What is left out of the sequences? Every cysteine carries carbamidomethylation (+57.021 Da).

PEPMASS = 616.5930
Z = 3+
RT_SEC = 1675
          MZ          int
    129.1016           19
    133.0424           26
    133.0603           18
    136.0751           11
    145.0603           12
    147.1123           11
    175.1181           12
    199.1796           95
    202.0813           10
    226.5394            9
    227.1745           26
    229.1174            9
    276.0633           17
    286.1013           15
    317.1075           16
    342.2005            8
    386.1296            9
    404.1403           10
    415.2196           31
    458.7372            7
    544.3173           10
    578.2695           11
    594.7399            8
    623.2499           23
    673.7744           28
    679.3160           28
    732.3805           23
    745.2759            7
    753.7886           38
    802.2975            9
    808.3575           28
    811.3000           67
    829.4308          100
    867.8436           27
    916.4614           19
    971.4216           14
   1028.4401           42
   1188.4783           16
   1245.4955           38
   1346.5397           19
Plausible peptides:
  ILDCTGCGYETCRDK, probability 99%
PTMs: only the fixed ones
Theoretical neutral mass: 1846.7648 Da
Share of listed intensity explained: 67%
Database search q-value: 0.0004
Annotated peaks: 129.1016 = y1-H2O; 133.0424 = immonium C(cam); 136.0751 = immonium Y; 147.1123 = y1; 199.1796 = a2; 227.1745 = b2; 229.1174 = LD internal; 276.0633 = DC internal; 342.2005 = b3; 578.2695 = y4; 594.7399 = y9^2; 623.2499 = y10^2; 673.7744 = y11^2; 679.3160 = y5; 745.2759 = y12-NH3^2; 753.7886 = y12^2; 802.2975 = y13-H2O^2; 808.3575 = y6; 811.3000 = y13^2; 867.8436 = y14^2; 971.4216 = y7; 1028.4401 = y8; 1188.4783 = y9; 1245.4955 = y10; 1346.5397 = y11

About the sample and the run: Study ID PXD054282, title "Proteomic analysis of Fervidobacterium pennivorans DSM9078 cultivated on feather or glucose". The analysed material came from Fervidobacterium pennivorans DSM 9078. Sample conditions: strain: DSM 9078; genome: CP003260. Proteins were cut into peptides with trypsin. Analysis was carried out on Orbitrap Exploris 480.